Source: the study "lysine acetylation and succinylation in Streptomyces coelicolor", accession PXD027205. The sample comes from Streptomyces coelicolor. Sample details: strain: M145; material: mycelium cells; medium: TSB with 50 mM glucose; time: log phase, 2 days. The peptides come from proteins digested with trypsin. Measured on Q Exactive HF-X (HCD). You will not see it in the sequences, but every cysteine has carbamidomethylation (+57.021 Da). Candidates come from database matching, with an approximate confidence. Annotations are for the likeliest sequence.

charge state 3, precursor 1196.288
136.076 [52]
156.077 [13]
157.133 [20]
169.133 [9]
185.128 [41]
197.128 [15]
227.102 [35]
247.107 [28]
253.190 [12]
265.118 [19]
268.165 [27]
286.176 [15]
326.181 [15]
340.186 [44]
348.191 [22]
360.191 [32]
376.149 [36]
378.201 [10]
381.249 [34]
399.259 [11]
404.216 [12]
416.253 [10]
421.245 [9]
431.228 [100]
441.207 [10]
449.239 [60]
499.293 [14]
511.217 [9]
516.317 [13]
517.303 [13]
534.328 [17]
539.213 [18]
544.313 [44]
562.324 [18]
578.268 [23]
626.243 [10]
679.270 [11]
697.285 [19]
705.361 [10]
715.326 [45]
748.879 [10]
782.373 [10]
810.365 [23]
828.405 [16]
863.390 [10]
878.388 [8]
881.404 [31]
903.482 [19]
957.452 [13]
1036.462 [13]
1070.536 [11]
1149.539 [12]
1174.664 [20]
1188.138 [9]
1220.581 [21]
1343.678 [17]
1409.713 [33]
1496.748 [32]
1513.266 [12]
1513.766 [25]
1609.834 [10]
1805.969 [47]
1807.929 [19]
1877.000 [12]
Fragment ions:
- 156.077: y1 +H
- 326.181: y2 +K[Acetyl]
- 441.207: y3 +D
- 578.268: y4 +H
- 715.326: y5 +H
- 828.405: y6 +L
- 957.452: y7 +E
- 1070.536: y8 +I
- 1409.713: y11 +PEI
- 705.361: y11^2
- 1496.748: y12 +S
- 748.879: y12^2
- 1609.834: y13 +I
- 1805.969: y15 +PV
- 903.482: y15^2
- 1877.000: y16 +A
- 1343.678: y23^2
- 1513.266: y26^2 +PEL
- 185.128: b2 +AL
- 348.191: b3 +Y
- 449.239: b4 +T
- 562.324: b5 +L
- 431.228: b4-18
- 544.313: b5-18
- 157.133: a2
- 421.245: a4
- 534.328: a5
- 169.133: int. PV-28
- 197.128: int. PV
- 227.102: int. PE
- 247.107: int. YT-18
- 265.118: int. YT
- 268.165: int. APV
- 340.186: int. LPE
- 360.191: int. LYT-18
- 376.149: int. PYD
- 378.201: int. LYT
- 381.249: int. LAPV
- 539.213: int. PYDY
- 626.243: int. PYDYS
- 697.285: int. PYDYSA
- 136.076: imm(Y)
- 1513.766: y26^2 isotope
Plausible peptides:
#1 ALYTLPELPYDYSALAPVISPEIIELHHDK[Acetyl]H	99%
Mods: acetylation on K30; Chemical formula: C168H252N38O49; Theoretical neutral mass: 3585.8395 Da; Intensity explained: 79%; Bond coverage: 18 of 30; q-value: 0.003; Protein's organism: Streptomyces coelicolor; Order taken from the database: A1-L2, P6-L8, P9-L15, P17-V18, P21-I23